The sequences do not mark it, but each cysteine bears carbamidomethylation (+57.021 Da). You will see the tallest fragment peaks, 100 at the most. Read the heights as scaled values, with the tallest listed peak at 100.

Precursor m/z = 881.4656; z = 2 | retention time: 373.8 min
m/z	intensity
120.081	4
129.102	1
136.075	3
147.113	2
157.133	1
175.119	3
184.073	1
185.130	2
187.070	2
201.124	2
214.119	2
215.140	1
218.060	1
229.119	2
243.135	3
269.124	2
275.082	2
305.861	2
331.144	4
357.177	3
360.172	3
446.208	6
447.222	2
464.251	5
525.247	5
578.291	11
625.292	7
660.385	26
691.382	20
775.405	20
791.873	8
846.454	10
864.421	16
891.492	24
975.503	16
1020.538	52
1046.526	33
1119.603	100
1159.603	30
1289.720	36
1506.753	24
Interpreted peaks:
147.113,y1 +K
464.251,y3 +W(+31.99)V
578.291,y4 +N
691.382,y5 +L
891.492,y7 +SI
1020.538,y8 +E
1119.603,y9 +V
1289.720,y11 +GI
1506.753,y13 +GC
129.102,y1-H2O
447.222,y3-NH3
157.133,internal AI-CO
185.130,internal AI
201.124,internal SI
218.060,internal GC
229.119,internal VE
275.082,internal GCG
331.144,internal IGC
Best match: AAIGCGIVESILNW(+31.99)VK
Reliability: 90%
Modified residues: dioxidation on W14
Molecular formula: C78H128N20O24S
Intensity explained: 59%
Bonds covered: 9 of 15
Taxon: Homo sapiens
Precursor neutral mass: 1760.917 Da

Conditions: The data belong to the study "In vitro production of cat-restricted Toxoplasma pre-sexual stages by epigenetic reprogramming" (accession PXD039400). Species listed for the study: Homo sapiens and Toxoplasma gondii RH. Digested with trypsin. Instrument: Q Exactive HF.